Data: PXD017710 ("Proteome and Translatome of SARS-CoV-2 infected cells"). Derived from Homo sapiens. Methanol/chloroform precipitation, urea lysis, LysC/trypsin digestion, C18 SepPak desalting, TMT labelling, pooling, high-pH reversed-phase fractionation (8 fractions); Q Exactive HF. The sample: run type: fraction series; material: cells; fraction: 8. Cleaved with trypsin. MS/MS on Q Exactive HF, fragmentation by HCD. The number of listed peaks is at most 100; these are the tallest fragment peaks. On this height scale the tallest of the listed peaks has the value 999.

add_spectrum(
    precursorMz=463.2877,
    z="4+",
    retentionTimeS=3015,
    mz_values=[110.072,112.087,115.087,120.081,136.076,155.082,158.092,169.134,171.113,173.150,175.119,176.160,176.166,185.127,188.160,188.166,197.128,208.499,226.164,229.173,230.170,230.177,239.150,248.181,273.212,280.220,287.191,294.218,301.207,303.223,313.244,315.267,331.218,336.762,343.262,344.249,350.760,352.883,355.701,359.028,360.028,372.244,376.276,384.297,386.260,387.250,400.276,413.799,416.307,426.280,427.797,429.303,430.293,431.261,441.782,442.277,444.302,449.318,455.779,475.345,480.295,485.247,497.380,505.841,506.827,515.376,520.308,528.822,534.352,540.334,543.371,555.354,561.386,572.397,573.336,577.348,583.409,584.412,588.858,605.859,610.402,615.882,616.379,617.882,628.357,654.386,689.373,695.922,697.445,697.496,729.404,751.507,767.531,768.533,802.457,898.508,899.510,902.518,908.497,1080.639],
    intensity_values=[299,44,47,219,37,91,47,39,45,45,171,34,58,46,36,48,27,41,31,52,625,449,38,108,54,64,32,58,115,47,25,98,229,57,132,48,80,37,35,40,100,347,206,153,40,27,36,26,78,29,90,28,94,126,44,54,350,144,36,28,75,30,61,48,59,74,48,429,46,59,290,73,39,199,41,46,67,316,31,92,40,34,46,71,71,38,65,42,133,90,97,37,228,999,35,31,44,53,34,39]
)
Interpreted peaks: immonium R-NH3 = 112.09 | tag ion = 230.17 | a1 = 303.22 | b1 = 331.22 | y8^3 = 352.88 | y1 = 376.28 | a2 = 416.31 | b2 = 444.30 | y2 = 475.35 | y7^2 = 480.30 | PGSSR internal = 485.25 | a3 = 515.38 | y8-NH3^2 = 520.31 | y8^2 = 528.82 | b3 = 543.37 | y3 = 572.40 | y9^2 = 577.35 | y10^2 = 605.86 | y11^2 = 654.39 | b5 = 697.45
Best hit: [TMT6plex]-TLVPGPPGSSRPVK[TMT6plex]
Confidence: 99%
Elemental formula: C78[13C]8H146N20[15N]2O22
Calculated monoisotopic mass: 1849.1191 Da
Intensity explained: 30%
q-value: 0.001
Source protein: Peptidyl-prolyl cis-trans isomerase FKBP8 (FKBP8, Q14318)
Residues: 106-119
Species: Homo sapiens
Stretches of unproven order: G8-R11